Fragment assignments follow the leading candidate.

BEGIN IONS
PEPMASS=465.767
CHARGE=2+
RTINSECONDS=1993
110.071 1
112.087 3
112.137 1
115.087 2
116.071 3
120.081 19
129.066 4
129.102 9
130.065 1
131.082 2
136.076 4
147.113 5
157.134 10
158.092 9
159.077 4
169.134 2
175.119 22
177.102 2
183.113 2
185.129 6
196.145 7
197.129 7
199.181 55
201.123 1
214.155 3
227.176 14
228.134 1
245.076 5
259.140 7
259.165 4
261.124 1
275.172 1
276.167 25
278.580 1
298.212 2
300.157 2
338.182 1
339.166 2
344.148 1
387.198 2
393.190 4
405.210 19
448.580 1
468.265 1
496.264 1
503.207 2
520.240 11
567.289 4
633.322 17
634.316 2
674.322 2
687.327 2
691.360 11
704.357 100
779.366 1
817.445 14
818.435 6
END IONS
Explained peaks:
m/z 175.119: y1
m/z 276.167: y2
m/z 405.210: y3
m/z 520.240: y4
m/z 633.322: y5
m/z 704.357: y6
m/z 817.445: y7
m/z 227.176: b2
m/z 298.212: b3
m/z 158.092: y1-NH3
m/z 259.140: y2-NH3
m/z 387.198: y3-H2O
m/z 503.207: y4-NH3
m/z 687.327: y6-NH3
m/z 199.181: a2
m/z 157.134: int IA-CO
m/z 185.129: int IA
m/z 245.076: int DE
m/z 300.157: int ALD
m/z 112.087: imm(R-NH3)
Putative peptide: IIALDETR
ID confidence: 99%
Calculated mass: 929.5182 Da
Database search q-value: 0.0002
Measured neutral mass: 929.519 Da

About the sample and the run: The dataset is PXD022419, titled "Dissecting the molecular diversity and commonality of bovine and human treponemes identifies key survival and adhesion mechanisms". Conditions of this sample: organism: Treponema pedis; material: cell pellet. The protease used was trypsin. The instrument in this experiment was Q Exactive.